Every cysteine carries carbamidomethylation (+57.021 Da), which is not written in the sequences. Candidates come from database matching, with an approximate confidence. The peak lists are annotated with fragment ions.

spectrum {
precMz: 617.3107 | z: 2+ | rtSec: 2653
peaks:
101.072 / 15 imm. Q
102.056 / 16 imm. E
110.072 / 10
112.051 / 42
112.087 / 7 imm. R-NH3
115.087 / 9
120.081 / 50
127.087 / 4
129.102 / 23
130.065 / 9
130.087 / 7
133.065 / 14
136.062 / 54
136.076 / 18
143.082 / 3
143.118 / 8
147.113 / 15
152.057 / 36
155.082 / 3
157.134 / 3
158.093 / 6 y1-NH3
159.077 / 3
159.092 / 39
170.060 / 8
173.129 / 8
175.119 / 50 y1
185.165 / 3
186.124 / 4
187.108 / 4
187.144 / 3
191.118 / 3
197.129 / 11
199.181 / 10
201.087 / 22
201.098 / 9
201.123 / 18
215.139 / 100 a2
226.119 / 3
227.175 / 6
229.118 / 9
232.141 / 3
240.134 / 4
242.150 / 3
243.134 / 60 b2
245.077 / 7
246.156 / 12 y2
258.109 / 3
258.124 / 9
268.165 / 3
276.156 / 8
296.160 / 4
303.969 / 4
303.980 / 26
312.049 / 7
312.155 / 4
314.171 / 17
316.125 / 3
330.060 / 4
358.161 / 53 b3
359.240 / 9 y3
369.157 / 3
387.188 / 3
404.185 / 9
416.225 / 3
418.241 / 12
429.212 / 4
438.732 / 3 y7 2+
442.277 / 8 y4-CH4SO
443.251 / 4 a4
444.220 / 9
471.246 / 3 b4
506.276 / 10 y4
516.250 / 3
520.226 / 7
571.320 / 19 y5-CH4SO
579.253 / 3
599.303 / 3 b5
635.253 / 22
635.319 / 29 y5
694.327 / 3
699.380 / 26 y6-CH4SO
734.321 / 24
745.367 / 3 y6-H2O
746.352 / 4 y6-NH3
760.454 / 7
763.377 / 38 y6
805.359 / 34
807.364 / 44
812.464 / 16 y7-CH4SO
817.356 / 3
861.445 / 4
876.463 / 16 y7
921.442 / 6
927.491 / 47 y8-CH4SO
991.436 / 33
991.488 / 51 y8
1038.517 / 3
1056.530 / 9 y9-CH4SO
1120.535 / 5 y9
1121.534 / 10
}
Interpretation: LEDLQEM(+15.99)LAR, 99%
Elemental formula: C51H88N14O19S | Precursor mass error: -0.2 ppm | Bonds covered: 9 of 9 | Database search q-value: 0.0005 | Source protein: Kalirin (Kalrn, A2CG49) | Position in protein: 186-195

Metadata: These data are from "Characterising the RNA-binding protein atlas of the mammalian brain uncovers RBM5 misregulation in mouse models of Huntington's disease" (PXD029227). Taxonomy: Mus musculus. Sample details: material: brain hemisphere dissociated cells; genotype: wild type (R6/2 littermate); treatment: UV cross-linked (254 nm); extract: oligo(dT) pull-down of RNA-bound peptides; method: Q Exactive HF, C18 nanoLC, DDA. The peptides come from proteins digested with trypsin. How were the ions fragmented? By HCD.